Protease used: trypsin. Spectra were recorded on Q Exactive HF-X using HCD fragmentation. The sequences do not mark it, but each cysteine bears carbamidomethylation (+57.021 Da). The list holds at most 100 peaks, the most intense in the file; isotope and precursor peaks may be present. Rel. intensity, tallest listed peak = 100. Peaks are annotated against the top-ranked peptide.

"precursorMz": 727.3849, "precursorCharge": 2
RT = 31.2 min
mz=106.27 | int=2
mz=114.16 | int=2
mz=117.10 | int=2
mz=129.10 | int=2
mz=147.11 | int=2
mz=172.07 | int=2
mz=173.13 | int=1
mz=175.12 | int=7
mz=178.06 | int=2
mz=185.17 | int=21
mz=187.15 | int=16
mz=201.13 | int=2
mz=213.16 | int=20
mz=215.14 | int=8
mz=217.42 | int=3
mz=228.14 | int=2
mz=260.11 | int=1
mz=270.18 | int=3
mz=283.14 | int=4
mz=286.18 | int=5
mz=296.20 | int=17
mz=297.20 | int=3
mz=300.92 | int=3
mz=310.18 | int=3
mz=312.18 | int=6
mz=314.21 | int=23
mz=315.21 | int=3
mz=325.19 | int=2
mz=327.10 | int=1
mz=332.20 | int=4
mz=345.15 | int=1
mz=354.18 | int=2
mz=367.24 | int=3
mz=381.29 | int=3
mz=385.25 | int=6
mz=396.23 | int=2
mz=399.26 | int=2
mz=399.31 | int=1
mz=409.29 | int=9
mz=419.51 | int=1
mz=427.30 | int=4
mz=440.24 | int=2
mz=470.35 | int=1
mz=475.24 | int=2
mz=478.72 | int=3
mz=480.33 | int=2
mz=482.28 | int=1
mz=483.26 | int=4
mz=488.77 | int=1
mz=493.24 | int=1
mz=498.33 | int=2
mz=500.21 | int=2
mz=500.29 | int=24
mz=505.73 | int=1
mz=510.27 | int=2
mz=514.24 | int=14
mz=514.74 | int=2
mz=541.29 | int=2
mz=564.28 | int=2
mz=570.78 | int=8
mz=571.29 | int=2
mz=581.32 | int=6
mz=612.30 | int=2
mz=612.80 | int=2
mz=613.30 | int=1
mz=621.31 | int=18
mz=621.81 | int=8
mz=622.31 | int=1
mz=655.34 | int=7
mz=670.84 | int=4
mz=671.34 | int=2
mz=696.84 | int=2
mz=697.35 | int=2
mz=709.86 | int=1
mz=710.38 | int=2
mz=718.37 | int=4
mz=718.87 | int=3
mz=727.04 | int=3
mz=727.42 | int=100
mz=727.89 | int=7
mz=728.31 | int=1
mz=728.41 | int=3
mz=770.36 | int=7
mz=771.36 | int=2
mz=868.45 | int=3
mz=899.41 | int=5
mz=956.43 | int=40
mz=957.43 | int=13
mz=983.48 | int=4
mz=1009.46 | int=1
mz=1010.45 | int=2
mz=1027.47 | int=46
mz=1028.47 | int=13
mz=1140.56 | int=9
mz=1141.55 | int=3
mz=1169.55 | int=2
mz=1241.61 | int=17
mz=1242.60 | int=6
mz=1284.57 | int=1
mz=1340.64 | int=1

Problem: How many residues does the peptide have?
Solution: A total of 13 residues.

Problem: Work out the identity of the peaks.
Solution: y1 +R 175.12, y2 +H 312.18, y3 +Q 440.24, y4 +T 541.29, y5 +N 655.34, y6 +D 770.36, y7 +E 899.41, y8 +G 956.43, y8^2 478.72, y9 +A 1027.47, y9^2 514.24, y10 +I 1140.56, y10^2 570.78, y11 +T 1241.61, y11^2 621.31, y12^2 +V 670.84, b2 +IV 213.16, b3 +T 314.21, b4 +I 427.30, b5 +A 498.33, y9-18 1009.46, y9-17 1010.45, y9-17^2 505.73, y11-18^2 612.30, b3-18 296.20, b4-18 409.29, b5-18 480.33, a2 185.17, precursor-18^2 718.37, int(VT-28) 173.13, int(TI-28) 187.15, int(VT) 201.13, int(TI) 215.14, int(TIA) 286.18, int(VTIA) 385.25, b3-18 isotope 297.20, b3 isotope 315.21, y9^2 isotope 514.74, y11-18^2 isotope 612.80, y11-18^2 2nd isotope 613.30, y11^2 isotope 621.81, y11^2 2nd isotope 622.31, y12^2 isotope 671.34, precursor-18^2 isotope 718.87, y6 isotope 771.36, y8 isotope 957.43, y9 isotope 1028.47, y11 isotope 1242.60

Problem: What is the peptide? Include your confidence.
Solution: IVTIAGEDNTQHR (confident)

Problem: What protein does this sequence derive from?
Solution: Peptidase M42 (CNY62_03015, A0A1D2L5S7, Brochothrix thermosphacta), residues 52 to 64; the same sequence is also encoded elsewhere (other genes: 1).